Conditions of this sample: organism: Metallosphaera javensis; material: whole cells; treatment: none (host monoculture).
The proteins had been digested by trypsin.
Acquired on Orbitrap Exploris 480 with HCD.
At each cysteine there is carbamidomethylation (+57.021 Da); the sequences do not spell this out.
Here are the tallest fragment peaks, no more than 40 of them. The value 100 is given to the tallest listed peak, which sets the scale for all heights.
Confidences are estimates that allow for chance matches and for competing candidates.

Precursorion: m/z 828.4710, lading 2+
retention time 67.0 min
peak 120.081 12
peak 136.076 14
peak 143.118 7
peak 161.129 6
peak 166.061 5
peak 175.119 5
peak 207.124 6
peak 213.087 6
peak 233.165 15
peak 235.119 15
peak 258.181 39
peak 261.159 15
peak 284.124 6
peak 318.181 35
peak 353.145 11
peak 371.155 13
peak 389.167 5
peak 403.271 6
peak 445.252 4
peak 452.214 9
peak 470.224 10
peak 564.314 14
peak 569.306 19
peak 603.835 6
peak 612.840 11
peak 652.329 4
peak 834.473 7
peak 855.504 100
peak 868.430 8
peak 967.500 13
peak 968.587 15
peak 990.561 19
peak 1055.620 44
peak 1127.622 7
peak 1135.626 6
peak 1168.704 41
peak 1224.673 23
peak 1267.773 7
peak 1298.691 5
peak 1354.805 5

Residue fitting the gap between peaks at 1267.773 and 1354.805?
The gap is 87.032, which matches serine (S), residue mass 87.032.

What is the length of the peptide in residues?
Length: 17 residues.

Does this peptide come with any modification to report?
No, none.

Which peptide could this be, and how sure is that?
ETASVLSIPLTVGGGVR
Confidence: 99%

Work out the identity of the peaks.
175.119 (y1); 213.087 (b2-H2O); 284.124 (b3-H2O); 371.155 (b4-H2O); 389.167 (b4); 445.252 (y5); 470.224 (b5-H2O); 855.504 (y9); 968.587 (y10); 1055.620 (y11); 1168.704 (y12); 1267.773 (y13); 1354.805 (y14)

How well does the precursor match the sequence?
Theoretical m/z = 828.4700, thus error = +1.2 ppm.